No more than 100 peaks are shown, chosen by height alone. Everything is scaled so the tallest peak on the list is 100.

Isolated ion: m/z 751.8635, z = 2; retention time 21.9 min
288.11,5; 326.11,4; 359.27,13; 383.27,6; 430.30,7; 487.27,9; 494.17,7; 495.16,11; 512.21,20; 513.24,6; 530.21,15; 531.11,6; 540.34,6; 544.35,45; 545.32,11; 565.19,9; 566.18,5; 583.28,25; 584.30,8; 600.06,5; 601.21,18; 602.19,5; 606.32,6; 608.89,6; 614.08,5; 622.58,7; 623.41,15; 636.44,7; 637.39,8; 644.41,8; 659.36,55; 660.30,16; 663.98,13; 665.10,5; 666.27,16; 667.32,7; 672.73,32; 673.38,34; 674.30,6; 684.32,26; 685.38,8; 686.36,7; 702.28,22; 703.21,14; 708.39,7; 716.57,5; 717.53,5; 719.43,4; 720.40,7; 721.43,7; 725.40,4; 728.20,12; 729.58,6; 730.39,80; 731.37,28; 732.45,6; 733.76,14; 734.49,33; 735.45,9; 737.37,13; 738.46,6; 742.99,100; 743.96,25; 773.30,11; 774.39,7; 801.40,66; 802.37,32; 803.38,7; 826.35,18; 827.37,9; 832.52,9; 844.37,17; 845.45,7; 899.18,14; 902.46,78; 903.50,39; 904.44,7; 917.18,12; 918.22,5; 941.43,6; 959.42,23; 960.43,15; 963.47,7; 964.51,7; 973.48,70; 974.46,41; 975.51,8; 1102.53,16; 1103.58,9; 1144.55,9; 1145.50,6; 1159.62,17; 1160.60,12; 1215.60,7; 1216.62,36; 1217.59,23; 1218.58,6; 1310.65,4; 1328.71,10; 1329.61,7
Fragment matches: y2 +LR at 288.11; y3 +A at 359.27; y4 +A at 430.30; y5 +G at 487.27; y6 +G at 544.35; y7 +D at 659.36; y8 +A at 730.39; y9 +A at 801.40; y10 +T at 902.46; y11 +A at 973.48; y12 +E at 1102.53; y13 +G at 1159.62; y14 +G at 1216.62; y14++ at 608.89; y15++ +A at 644.41; y16++ +G at 672.73; y17++ +A at 708.39; b7 at 530.21; b8 +A at 601.21; b9 +T at 702.28; b10 +A at 773.30; b11 +A at 844.37; b12 +D at 959.42; b15 +GGA at 1144.55; b16 +A at 1215.60; b17 +L at 1328.71; b5-H2O at 326.11; b6-H2O at 383.27; b7-H2O at 512.21; b8-H2O at 583.28; b9-H2O at 684.32; b11-H2O at 826.35; b12-H2O at 941.43; b17-H2O at 1310.65; precursor-H2O++ at 742.99; b7-H2O isotope at 513.24; b7 isotope at 531.11; y6 isotope at 545.32; b8-H2O isotope at 584.30; b8 isotope at 602.19; y7 isotope at 660.30; b9-H2O isotope at 685.38; y8 isotope at 731.37; b10 isotope at 774.39; y9 isotope at 802.37; b11-H2O isotope at 827.37; b11 isotope at 845.45; y10 isotope at 903.50; b12 isotope at 960.43; y11 isotope at 974.46; y12 isotope at 1103.58; b15 isotope at 1145.50; y13 isotope at 1160.60; y14 isotope at 1217.59; b17 isotope at 1329.61
Sequence: SAGAGGEATAADGGAALR
Confidence in the match: 99%
Calculated monoisotopic mass: 1501.7121 Da
Protein: Uncharacterized protein (CHLRE_10g425700v5, A0A2K3D9G6)
Taxon: Chlamydomonas reinhardtii
Measured neutral mass: 1501.712 Da
Order taken from the database: none

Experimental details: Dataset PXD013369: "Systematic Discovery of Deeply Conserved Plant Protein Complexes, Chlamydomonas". The origin of the sample is Chlamydomonas reinhardtii. Sample details: run type: fraction series; material: whole cells; fraction: 50. Digest: trypsin. Peptides were fragmented with CID. Fragment masses are of low resolution, good to about 0.5 m/z.